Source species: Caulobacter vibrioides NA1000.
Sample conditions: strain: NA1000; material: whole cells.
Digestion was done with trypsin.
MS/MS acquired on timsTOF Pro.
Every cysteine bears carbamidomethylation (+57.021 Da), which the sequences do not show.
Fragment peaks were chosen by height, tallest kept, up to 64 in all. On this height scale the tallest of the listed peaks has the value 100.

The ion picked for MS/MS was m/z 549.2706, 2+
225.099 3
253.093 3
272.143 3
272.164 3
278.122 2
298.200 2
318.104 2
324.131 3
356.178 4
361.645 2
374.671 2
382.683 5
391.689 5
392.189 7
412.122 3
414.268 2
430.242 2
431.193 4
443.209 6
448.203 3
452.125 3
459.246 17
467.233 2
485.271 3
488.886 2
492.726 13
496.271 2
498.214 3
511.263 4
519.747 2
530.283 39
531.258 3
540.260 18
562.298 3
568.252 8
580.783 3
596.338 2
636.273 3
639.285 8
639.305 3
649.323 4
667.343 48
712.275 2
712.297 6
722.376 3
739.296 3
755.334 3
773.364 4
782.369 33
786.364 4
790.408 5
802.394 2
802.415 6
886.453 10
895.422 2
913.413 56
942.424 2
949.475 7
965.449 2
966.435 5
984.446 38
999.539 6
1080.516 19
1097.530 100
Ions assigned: 459.246 y3 +FHR, 530.283 y4 +A, 667.343 y5 +H, 782.369 y6 +D, 391.689 y6^2+, 913.413 y7 +M, 984.446 y8 +A, 492.726 y8^2+, 431.193 b4, 568.252 b5 +H, 639.285 b6 +A, 786.364 b7 +F, 382.683 y6-18^2+, 448.203 y7-18^2+, 966.435 y8-18, 540.260 p-18^2+, 1097.530 p, 225.099 int DH-28, 253.093 int DH, 324.131 int DHA
Peptide: LAMDHAFHR
Confidence: 0.99
Alternative assignments: none in contention
Modifications: none | Molecular formula: C48H72N16O12S | Precursor mass error: +2.7 ppm | Backbone bonds with an ion: 7 of 8 | Protein's organism: Caulobacter vibrioides | Specificity: one end was not made by the enzyme